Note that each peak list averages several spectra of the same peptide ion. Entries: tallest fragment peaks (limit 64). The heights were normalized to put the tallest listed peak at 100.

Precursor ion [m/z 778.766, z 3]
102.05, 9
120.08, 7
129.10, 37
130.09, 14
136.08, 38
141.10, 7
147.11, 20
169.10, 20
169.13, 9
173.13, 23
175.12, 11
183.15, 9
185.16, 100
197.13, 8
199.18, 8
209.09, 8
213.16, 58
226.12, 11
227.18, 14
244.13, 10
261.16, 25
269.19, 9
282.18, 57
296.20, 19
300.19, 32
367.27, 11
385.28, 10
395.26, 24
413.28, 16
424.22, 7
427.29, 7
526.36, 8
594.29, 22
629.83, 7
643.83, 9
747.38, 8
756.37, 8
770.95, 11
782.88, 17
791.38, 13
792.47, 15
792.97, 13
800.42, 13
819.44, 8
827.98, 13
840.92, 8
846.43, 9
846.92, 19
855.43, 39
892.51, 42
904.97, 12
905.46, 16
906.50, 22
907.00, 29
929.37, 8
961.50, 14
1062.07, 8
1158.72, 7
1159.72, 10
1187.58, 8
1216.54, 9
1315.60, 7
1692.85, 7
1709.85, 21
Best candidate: VLSLLVPALLVAGAANAAEVYNK with a potassium ion in place of a proton (+37.956 Da) (unlocalised)
Estimated probability: 90%
Taxon: Escherichia coli
Labelled peaks:
- 185.16: a2+
- 213.16: b2+
- 282.18: b3-H2O+
- 855.43: y17++
- 136.08: Y immonium
- 129.10: y1-H2O+
- 300.19: b3+
- 261.16: y2+
- 395.26: b4-H2O+
- 1709.85: y17+
- 169.10: int PA
- 147.11: y1+
- 846.92: y17-NH3++
- 413.28: b4+
- 905.46: y18++ M+1
- 227.18: int LL
- 130.09: y1-NH3+
- 961.50: y19++
- 904.97: y18++
- 385.28: a4+
- 244.13: y2-NH3+
- 1216.54: y12+
- 169.13: int VP-CO
- 846.43: y17-H2O++
- 197.13: int VP
- 929.37: y8-NH3+
- 199.18: int LL-CO
- 526.36: b5+
- 141.10: int PA-CO
- 1315.60: y13+
- 1692.85: y17-NH3+
- 427.29: int LSLL
- 424.22: y3+

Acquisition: Derived from Escherichia coli. The experiment used HCD for fragmentation.